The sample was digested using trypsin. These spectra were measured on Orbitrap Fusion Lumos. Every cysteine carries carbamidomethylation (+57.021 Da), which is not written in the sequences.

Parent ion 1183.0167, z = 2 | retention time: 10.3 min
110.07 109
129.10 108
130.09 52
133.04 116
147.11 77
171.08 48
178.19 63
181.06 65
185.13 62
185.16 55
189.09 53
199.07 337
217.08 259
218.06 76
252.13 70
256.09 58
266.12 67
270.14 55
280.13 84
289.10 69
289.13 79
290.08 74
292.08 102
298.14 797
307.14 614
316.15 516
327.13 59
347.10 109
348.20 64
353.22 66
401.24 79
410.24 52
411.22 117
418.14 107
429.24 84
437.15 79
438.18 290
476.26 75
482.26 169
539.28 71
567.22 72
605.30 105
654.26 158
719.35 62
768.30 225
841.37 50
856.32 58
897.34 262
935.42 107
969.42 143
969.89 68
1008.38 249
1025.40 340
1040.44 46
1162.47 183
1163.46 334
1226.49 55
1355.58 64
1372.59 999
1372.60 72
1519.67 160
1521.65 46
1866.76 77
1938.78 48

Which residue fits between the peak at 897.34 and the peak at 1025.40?
Observed 128.06, residue mass 128.06, matched to glutamine (Q).

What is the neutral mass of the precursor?
Applying (m/z − 1.00728) × 2 yields 2364.019 Da.

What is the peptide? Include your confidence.
1. ESVLAGCEFPLHQENSEMCK | 99%

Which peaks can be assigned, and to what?
298.14 b3-H2O, 307.14 y2, 316.15 b3, 1025.40 y8, 199.07 b2-H2O, 438.18 y3, 897.34 y7, 217.08 b2, 1008.38 y8-NH3, 768.30 y6, 1162.47 y9, 482.26 b5-H2O, 1519.67 y12, 654.26 y5, 411.22 b4-H2O, 133.04 imm(C(cam)), 347.10 internal-GCE, 110.07 imm(H), 129.10 y1-H2O, 418.14 internal-AGCE, 605.30 internal-PLHQE, 292.08 internal-MC, 429.24 b4, 289.13 y2-H2O, 401.24 a4, 437.15 internal-CEF, 147.11 y1, 218.06 internal-GC, 476.26 internal-PLHQ, 290.08 internal-CE, 567.22 y4, 1372.60 y11, 539.28 b6-H2O, 289.10 internal-AGC, 266.12 internal-HQ, 348.20 internal-PLH, 1355.58 y11-NH3, 185.13 internal-LA, 719.35 internal-PLHQEN, 189.09 a2, 130.09 y1-NH3

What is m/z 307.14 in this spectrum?
The ion observed at m/z 307.14 is y2. It represents the last 2 residues (CK), charge 1+.